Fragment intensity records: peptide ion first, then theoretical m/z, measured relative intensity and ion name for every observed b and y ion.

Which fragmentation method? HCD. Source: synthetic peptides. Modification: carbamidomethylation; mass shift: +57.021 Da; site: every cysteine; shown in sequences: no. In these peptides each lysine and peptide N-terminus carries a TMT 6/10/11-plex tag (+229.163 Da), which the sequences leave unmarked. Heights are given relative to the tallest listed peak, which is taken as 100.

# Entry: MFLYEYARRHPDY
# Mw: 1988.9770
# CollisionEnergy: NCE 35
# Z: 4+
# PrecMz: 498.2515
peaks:
784.427 / 2 b(4)
741.860 / 5 y(11)++
730.390 / 1 b(9)++
687.321 / 2 y(5)
685.318 / 65 y(10)++
621.363 / 34 b(3)
603.786 / 72 y(9)++
603.642 / 3 b(12)+++
539.265 / 24 y(8)++
531.220 / 2 y(4)
508.279 / 100 b(2)
487.262 / 1 b(9)+++
457.733 / 10 y(7)++
394.161 / 11 y(3)
361.211 / 55 b(1)
297.108 / 2 y(2)
182.081 / 4 y(1)

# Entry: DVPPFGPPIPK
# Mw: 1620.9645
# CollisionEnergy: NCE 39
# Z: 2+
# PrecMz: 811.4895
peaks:
1178.714 / 7 y(9)
1081.661 / 4 y(8)
984.608 / 3 y(7)
939.514 / 1 b(7)
842.461 / 11 b(6)
837.540 / 8 y(6)
785.440 / 4 b(5)
780.518 / 16 y(5)
683.465 / 8 y(4)
589.860 / 31 y(9)++
586.413 / 3 y(3)
541.318 / 15 b(3)
473.328 / 100 y(2)
444.266 / 40 b(2)
390.763 / 10 y(5)++
376.276 / 7 y(1)
345.197 / 80 b(1)

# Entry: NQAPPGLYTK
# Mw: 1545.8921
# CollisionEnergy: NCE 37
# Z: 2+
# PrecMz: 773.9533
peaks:
1203.693 / 2 y(9)
1171.631 / 3 b(9)
1075.635 / 12 y(8)
1070.583 / 4 b(8)
1004.598 / 89 y(7)
907.545 / 45 y(6)
810.492 / 19 y(5)
794.436 / 6 b(6)
753.471 / 7 y(4)
640.387 / 30 y(3)
543.309 / 83 b(3)
502.803 / 25 y(7)++
477.323 / 29 y(2)
472.272 / 100 b(2)
454.276 / 6 y(6)++
376.276 / 31 y(1)
344.213 / 42 b(1)

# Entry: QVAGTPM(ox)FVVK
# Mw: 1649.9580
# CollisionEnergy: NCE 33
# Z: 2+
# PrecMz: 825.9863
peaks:
1293.744 / 7 y(10)
1275.697 / 6 b(10)
1194.675 / 9 y(9)
1176.628 / 5 b(9)
1123.638 / 7 y(8)
1077.560 / 5 b(8)
1066.617 / 3 y(7)
965.569 / 26 y(6)
930.492 / 4 b(7)
868.516 / 2 y(5)
721.481 / 17 y(4)
686.403 / 96 b(5)
585.356 / 30 b(4)
574.413 / 19 y(3)
528.334 / 48 b(3)
483.288 / 4 y(6)++
475.344 / 46 y(2)
457.297 / 72 b(2)
376.276 / 79 y(1)
358.229 / 100 b(1)

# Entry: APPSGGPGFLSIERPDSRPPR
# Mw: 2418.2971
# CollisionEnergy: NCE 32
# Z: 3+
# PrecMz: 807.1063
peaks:
1123.100 / 5 b(20)++
1060.056 / 39 y(20)++
1026.047 / 5 b(18)++
1011.529 / 7 y(19)++
963.003 / 3 y(18)++
919.487 / 2 y(17)++
904.481 / 35 b(16)++
824.437 / 5 y(7)
798.441 / 10 b(14)++
793.441 / 36 b(7)
785.428 / 3 y(13)++
696.388 / 4 b(6)
655.352 / 5 y(11)++
639.366 / 1 b(5)
612.358 / 33 y(5)
582.345 / 2 b(4)
525.326 / 2 y(4)
490.773 / 12 y(8)++
412.722 / 2 y(7)++
398.260 / 6 b(2)
369.224 / 16 y(3)
306.682 / 4 y(5)++
301.207 / 100 b(1)
272.172 / 2 y(2)
175.119 / 5 y(1)

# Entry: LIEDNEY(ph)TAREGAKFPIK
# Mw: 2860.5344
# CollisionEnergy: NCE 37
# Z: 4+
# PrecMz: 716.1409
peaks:
943.493 / 16 b(6)
840.436 / 34 y(17)+++
838.517 / 6 y(11)++
829.429 / 7 b(17)+++
822.379 / 10 b(11)++
814.451 / 20 b(5)
759.728 / 41 y(15)+++
759.384 / 26 b(15)+++
757.858 / 8 b(10)++
733.481 / 22 y(4)
721.385 / 77 y(14)+++
710.361 / 21 b(14)+++
700.408 / 59 b(4)
683.371 / 8 y(13)+++
674.424 / 36 y(8)++
640.357 / 36 y(12)+++
609.902 / 30 y(7)++
586.413 / 75 y(3)
585.381 / 18 b(3)
581.392 / 11 y(6)++
559.347 / 12 y(11)+++
545.873 / 9 y(5)++
525.664 / 10 y(10)+++
501.985 / 6 y(9)+++
489.360 / 15 y(2)
456.338 / 30 b(2)
376.276 / 100 y(1)
343.254 / 69 b(1)
293.710 / 8 y(3)++

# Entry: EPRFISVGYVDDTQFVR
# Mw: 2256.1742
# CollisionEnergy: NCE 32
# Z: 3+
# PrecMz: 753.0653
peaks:
1199.569 / 14 y(10)
979.484 / 14 y(8)
949.992 / 43 y(16)++
918.970 / 29 b(14)++
880.416 / 29 y(7)
804.417 / 86 b(12)++
765.389 / 43 y(6)
746.904 / 71 b(11)++
689.390 / 29 b(10)++
650.362 / 100 y(5)
639.856 / 43 b(9)++
558.324 / 29 b(8)++
480.279 / 14 b(6)++
359.213 / 71 b(1)
306.687 / 29 b(3)++
175.119 / 57 y(1)

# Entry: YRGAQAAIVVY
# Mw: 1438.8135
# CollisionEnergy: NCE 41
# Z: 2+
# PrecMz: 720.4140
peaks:
1159.678 / 7 b(9)
1060.610 / 31 b(8)
947.526 / 75 b(7)
876.489 / 25 b(6)
805.452 / 5 b(5)
677.393 / 3 b(4)
580.343 / 8 b(9)++
530.809 / 42 b(8)++
474.267 / 100 b(7)++
438.748 / 47 b(6)++
403.230 / 13 b(5)++
281.150 / 7 y(2)
182.081 / 10 y(1)

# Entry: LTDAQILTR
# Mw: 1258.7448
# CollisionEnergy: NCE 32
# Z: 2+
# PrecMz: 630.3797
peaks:
1085.640 / 13 b(8)
984.593 / 20 b(7)
917.505 / 42 y(8)
871.509 / 39 b(6)
816.457 / 11 y(7)
758.425 / 62 b(5)
701.430 / 100 y(6)
559.329 / 89 b(3)
502.335 / 4 y(4)
444.302 / 9 b(2)
389.251 / 5 y(3)
343.254 / 31 b(1)
276.167 / 7 y(2)
175.119 / 46 y(1)

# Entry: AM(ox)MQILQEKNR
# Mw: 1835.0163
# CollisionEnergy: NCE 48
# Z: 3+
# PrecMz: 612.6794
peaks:
1257.748 / 4 y(8)
1129.689 / 7 y(7)
1016.605 / 21 y(6)
903.521 / 15 y(5)
775.462 / 12 y(4)
707.342 / 18 b(4)
694.898 / 5 y(9)++
646.420 / 12 y(3)
579.283 / 13 b(3)
565.348 / 4 y(7)++
452.264 / 5 y(5)++
448.243 / 49 b(2)
323.714 / 18 y(3)++
301.207 / 100 b(1)
289.162 / 16 y(2)
175.119 / 87 y(1)
145.085 / 5 y(2)++

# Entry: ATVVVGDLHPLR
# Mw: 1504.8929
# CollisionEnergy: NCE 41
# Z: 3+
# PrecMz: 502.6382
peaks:
1005.584 / 3 y(9)
984.593 / 2 b(8)
906.516 / 11 y(8)
871.509 / 31 b(7)
807.447 / 26 y(7)
756.482 / 4 b(6)
750.426 / 5 y(6)
699.460 / 8 b(5)
635.399 / 30 y(5)
600.392 / 60 b(4)
522.315 / 19 y(4)
501.323 / 100 b(3)
404.227 / 2 y(7)++
402.255 / 55 b(2)
385.256 / 75 y(3)
318.203 / 2 y(5)++
301.207 / 14 b(1)
288.203 / 5 y(2)
261.661 / 10 y(4)++
193.132 / 1 y(3)++
175.119 / 32 y(1)

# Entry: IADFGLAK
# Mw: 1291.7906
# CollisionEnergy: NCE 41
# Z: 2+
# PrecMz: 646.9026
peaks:
950.551 / 18 y(7)
917.529 / 4 b(7)
879.514 / 17 y(6)
846.492 / 7 b(6)
764.487 / 70 y(5)
733.408 / 9 b(5)
676.387 / 8 b(4)
617.418 / 23 y(4)
560.397 / 8 y(3)
529.318 / 100 b(3)
447.313 / 23 y(2)
414.291 / 32 b(2)
376.276 / 39 y(1)
343.254 / 40 b(1)

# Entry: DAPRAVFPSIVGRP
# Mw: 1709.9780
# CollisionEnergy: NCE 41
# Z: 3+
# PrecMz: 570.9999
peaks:
872.499 / 3 y(8)
725.430 / 20 y(7)
683.901 / 6 y(13)++
648.383 / 5 y(12)++
628.378 / 10 y(6)
541.346 / 3 y(5)
513.287 / 24 b(3)
428.262 / 11 y(4)
416.234 / 100 b(2)
345.197 / 47 b(1)
329.193 / 7 y(3)
272.172 / 25 y(2)
271.176 / 3 y(5)++
116.071 / 2 y(1)

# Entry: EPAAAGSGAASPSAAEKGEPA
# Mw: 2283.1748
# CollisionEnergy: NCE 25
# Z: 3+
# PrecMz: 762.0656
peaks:
1343.700 / 2 y(12)
1272.663 / 7 y(11)
1185.631 / 28 y(10)
1099.558 / 25 b(11)
1088.578 / 5 y(9)
1049.544 / 100 b(19)++
1012.526 / 12 b(10)
1001.547 / 4 y(8)
985.023 / 5 b(18)++
956.512 / 14 b(17)++
941.489 / 11 b(9)
930.509 / 7 y(7)
870.452 / 7 b(8)
859.472 / 6 y(6)
813.430 / 6 b(7)
730.430 / 7 y(5)
726.398 / 5 b(6)
669.377 / 11 b(5)
636.835 / 8 y(11)++
598.340 / 6 b(4)
593.319 / 27 y(10)++
527.303 / 4 b(3)
501.277 / 2 y(8)++
373.172 / 1 y(4)
359.213 / 2 b(1)
187.108 / 67 y(2)